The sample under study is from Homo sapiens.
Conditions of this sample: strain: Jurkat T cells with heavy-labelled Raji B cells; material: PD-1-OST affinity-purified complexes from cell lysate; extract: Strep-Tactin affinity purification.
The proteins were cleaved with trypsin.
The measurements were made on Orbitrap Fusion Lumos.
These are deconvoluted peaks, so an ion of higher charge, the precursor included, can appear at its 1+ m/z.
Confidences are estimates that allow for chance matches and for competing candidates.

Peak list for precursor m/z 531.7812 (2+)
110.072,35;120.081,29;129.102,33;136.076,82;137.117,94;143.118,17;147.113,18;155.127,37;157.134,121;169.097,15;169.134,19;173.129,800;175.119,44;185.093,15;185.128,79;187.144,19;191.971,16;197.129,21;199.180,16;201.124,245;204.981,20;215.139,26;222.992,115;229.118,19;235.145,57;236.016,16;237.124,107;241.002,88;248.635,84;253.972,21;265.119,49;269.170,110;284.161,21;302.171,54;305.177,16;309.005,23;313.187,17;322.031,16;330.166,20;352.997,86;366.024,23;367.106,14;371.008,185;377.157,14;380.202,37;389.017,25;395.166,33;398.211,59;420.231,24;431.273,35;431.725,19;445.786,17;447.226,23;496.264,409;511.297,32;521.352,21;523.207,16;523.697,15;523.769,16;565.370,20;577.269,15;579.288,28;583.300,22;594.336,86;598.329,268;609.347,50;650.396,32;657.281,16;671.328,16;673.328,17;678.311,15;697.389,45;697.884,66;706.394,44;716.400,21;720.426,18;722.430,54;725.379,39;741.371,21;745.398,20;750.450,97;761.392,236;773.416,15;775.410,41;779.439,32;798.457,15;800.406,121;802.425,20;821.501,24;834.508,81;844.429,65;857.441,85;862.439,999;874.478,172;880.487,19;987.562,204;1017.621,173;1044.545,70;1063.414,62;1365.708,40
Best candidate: SITYSLENK(+8)
Assignment confidence: 0.99
Chemical formula: C40[13C]6H75N9[15N]2O17
Calculated mass: 1061.5484 Da
Mass error: -0.6 ppm
Bond coverage: 7 of 8
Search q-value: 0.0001
Organism: Homo sapiens
Residues whose order the peaks leave open: S1-I2
Marked peaks: 136.076 Imm-Y; 137.117 y1-H2O; 155.127 y1; 173.129 a2; 187.144 IT-CO internal; 197.129 IT-H2O internal; 201.124 b2; 215.139 IT internal; 237.124 TY-CO internal; 265.119 TY internal; 269.170 y2; 284.161 b3-H2O; 302.171 b3; 330.166 SLE internal; 380.202 y3-H2O; 398.211 y3; 431.725 y7++; 447.226 b4-H2O; 511.297 y4; 598.329 y5; 761.392 y6; 844.429 y7-H2O; 862.439 y7